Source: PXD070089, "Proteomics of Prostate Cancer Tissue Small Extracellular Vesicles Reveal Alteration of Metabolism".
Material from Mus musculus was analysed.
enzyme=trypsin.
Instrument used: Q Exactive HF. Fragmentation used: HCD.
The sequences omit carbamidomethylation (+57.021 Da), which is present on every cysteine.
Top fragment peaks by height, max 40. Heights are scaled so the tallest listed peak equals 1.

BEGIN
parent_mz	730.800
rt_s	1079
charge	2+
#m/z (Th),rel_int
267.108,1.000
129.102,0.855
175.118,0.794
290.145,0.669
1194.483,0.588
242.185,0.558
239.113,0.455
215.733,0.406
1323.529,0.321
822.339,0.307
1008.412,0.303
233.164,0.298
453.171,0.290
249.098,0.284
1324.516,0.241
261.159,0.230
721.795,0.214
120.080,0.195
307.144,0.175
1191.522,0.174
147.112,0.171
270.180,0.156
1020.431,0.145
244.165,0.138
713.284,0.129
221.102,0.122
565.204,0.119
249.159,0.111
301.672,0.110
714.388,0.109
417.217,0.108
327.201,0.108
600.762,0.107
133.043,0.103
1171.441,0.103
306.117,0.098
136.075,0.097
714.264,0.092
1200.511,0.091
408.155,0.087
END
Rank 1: HEGEWGTVCDDR (99%)
Mods: only the fixed ones
Elemental formula: C59H85N19O23S
Calculated mass: 1459.5786 Da
Protein match: Scavenger receptor cysteine-rich domain-containing protein DMBT1 (Cdcp3, A0A1L1SUH6)
Protein's organism: Mus musculus
Precursor neutral mass: 1459.585 Da
Order not shown by the fragments: G3-E4, G6-V8, C9-D10
Annotation: immonium C(cam) = 133.04, y1 = 175.12, a2 = 239.11, b2-H2O = 249.10, b2 = 267.11, y2 = 290.15, b3-H2O = 306.12, b4 = 453.17, y4 = 565.20, p-H2O++ = 721.80, y7 = 822.34, y8 = 1008.41, b10 = 1171.44, y10 = 1194.48, y11 = 1323.53